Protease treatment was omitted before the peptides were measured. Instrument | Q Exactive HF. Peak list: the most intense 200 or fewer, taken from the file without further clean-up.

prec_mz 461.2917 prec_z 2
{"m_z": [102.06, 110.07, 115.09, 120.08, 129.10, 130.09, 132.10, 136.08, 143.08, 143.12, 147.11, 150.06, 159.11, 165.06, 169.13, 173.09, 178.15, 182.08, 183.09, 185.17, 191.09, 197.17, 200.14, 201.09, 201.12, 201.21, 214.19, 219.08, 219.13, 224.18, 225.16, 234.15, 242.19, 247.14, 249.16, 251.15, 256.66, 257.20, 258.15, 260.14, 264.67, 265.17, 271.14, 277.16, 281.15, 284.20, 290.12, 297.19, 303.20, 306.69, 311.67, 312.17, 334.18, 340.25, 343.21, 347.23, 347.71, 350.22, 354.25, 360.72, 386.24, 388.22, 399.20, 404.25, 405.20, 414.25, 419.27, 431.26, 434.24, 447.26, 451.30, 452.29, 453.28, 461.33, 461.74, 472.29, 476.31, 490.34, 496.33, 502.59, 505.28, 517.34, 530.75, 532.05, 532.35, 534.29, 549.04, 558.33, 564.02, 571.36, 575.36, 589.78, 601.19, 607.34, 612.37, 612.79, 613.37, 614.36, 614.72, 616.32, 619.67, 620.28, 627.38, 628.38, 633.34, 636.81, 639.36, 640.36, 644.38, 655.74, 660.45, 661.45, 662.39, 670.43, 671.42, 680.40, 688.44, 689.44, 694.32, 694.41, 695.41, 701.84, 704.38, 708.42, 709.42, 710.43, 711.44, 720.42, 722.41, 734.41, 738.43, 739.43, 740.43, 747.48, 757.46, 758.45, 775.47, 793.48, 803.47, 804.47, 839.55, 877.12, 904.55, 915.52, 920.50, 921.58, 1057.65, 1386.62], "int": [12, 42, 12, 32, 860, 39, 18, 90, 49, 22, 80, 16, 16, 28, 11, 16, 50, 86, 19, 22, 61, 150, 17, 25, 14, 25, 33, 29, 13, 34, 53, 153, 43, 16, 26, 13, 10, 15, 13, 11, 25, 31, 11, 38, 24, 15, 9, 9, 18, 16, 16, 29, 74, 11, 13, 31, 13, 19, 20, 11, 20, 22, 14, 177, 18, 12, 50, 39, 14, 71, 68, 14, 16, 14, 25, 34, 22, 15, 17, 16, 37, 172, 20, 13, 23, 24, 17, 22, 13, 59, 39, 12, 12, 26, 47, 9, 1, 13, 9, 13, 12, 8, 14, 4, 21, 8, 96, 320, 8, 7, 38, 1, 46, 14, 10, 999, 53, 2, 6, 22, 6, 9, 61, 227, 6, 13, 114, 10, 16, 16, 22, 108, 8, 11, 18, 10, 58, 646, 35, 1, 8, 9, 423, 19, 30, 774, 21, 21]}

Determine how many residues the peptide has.
8 residues in total.

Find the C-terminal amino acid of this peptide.
Lysine [K].

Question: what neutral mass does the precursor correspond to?
The calculation (m/z − 1.00728) × 2 returns 920.569 Da.

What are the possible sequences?
KIYLGLSK, near certain

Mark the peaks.
- 147.11: y1
- 234.15: y2
- 347.23: y3
- 404.25: y4
- 517.34: y5
- 680.40: y6
- 793.48: y7
- 242.19: b2
- 575.36: b5
- 688.44: b6
- 775.47: b7
- 129.10: y1-H2O
- 130.09: y1-NH3
- 386.24: y4-H2O
- 662.39: y6-H2O
- 224.18: b2-H2O
- 225.16: b2-NH3
- 388.22: b3-NH3
- 558.33: b5-NH3
- 670.43: b6-H2O
- 671.42: b6-NH3
- 757.46: b7-H2O
- 758.45: b7-NH3
- 214.19: a2
- 660.45: a6
- 747.48: a7
- 452.29: parent-H2O²⁺
- 921.58: parent
- 258.15: int(GLS)
- 284.20: int(LGL)
- 334.18: int(YLG)
- 447.26: int(IYLG)
- 136.08: immonium Y
- 661.45: a6+i
- 689.44: b6+i

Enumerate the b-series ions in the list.
b2, b5, b6 and b7.

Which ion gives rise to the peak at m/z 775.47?
m/z 775.47, ion b7, the first 7 residues (KIYLGLS), charge 1+.